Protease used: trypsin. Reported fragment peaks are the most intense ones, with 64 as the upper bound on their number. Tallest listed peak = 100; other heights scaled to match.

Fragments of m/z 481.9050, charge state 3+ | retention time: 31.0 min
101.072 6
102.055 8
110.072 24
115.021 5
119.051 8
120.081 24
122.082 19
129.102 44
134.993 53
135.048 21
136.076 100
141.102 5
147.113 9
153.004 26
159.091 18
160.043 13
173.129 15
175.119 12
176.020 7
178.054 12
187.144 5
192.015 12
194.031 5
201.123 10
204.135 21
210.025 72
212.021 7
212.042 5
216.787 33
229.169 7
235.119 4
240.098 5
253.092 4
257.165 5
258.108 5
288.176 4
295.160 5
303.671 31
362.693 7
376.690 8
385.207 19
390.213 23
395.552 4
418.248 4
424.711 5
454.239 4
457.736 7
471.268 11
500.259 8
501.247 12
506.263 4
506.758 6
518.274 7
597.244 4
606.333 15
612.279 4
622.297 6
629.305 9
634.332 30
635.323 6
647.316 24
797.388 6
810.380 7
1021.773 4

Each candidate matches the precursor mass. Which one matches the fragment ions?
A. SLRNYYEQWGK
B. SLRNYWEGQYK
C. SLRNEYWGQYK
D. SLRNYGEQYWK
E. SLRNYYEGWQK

Answer: A
b and y ions that find a matching peak: 11 for A, 6 for B, 4 for C, 6 for D and 9 for E.

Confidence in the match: 99%
Ions assigned:
Q immonium	101.072
E immonium	102.055
y1-18	129.102
Y immonium	136.076
y1	147.113
W immonium	159.091
a2	173.129
b2	201.123
y2	204.135
y3	390.213
b4-17	454.239
b4	471.268
y4-18	500.259
y4-17	501.247
y4	518.274
a5	606.333
b9-17^2	612.279
y9^2	622.297
y5-18	629.305
b5	634.332
y5	647.316
b6	797.388
y6	810.380